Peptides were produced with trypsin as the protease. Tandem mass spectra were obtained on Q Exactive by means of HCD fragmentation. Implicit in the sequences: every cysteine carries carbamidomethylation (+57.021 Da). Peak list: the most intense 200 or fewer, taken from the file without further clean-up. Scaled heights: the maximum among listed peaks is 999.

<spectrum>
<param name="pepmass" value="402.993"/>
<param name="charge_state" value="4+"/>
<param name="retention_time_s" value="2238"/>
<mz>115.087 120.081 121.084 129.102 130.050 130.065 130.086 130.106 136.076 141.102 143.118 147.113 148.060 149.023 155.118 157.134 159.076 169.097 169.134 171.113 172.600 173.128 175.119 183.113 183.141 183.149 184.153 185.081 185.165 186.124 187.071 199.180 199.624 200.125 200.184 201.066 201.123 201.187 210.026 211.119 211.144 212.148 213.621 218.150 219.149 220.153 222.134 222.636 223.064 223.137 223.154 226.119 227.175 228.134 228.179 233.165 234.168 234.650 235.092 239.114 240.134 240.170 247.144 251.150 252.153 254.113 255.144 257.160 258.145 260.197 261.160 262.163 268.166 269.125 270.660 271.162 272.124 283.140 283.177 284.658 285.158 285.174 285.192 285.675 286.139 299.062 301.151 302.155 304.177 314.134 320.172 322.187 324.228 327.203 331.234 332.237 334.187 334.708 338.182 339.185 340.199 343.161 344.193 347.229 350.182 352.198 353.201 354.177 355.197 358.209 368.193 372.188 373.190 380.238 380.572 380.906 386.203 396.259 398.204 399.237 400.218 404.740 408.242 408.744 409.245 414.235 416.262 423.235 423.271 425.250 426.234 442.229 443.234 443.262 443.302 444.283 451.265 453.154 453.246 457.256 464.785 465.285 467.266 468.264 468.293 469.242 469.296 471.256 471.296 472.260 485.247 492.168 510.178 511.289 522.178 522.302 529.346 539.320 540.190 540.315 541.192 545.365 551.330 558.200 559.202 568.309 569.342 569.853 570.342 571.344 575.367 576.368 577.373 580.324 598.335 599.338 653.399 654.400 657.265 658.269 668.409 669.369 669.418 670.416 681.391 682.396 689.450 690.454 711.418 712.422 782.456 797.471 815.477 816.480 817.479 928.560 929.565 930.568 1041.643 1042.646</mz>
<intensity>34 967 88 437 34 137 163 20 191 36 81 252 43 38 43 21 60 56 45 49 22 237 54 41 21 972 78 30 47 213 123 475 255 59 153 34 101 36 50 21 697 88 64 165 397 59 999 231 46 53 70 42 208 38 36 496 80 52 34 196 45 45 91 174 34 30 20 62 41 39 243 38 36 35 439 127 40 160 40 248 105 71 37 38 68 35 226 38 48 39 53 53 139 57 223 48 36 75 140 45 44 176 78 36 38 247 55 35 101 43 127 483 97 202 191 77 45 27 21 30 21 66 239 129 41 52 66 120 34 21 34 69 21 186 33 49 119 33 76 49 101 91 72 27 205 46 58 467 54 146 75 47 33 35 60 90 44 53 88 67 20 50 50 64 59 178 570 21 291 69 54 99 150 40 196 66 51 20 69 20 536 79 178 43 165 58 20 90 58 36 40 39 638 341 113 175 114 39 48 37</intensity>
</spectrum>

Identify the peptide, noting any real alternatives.
* GKDAVPLIFVTHLAK (almost certain)

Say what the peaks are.
ion	m/z
y1	147.113
y2	218.150
y3	331.234
y4	468.293
y4^2	234.650
y5	569.342
y5^2	285.174
y6	668.409
y6^2	334.708
y7	815.477
y7^2	408.242
y8	928.560
y8^2	464.785
y9	1041.643
y10^2	569.853
y10^3	380.238
b2	186.124
b3	301.151
b4	372.188
b5	471.256
b6	568.309
b6^2	284.658
b7	681.391
y1-H2O	129.102
y1-NH3	130.086
y2-NH3	201.123
y4-NH3	451.265
y5-H2O	551.330
y7-H2O	797.471
y7-H2O^2	399.237
b2-NH3	169.097
b3-H2O	283.140
b4-H2O	354.177
b5-H2O	453.246
a4	344.193
a5	443.262
a6	540.315
a7	653.399
int. AVP	268.166
int. DAV	286.139
int. VTH-H2O	320.172
int. HLA	322.187
int. PLI	324.228
int. THL-H2O	334.187
int. VTH	338.182
int. THL	352.198
int. KDAV	414.235
int. THLA	423.235
int. PLIF	471.296
int. FVTH	485.247
immonium F	120.081
immonium F 13C	121.084
b6^2 13C	285.158
y5^2 13C	285.675
b3 13C	302.155
y3 13C	332.237
int. VTH 13C	339.185
int. THL 13C	353.201
b4 13C	373.190
y10^3 13C	380.572
y10^3 13C2	380.906
y7^2 13C	408.744
y7^2 13C2	409.245
y8^2 13C	465.285
y4 13C	469.296
b5 13C	472.260
y5 13C	570.342
y5 13C2	571.344
a7 13C	654.400
y6 13C	669.418
y6 13C2	670.416
b7 13C	682.396
y7 13C	816.480
y7 13C2	817.479
y8 13C	929.565
y8 13C2	930.568
y9 13C	1042.646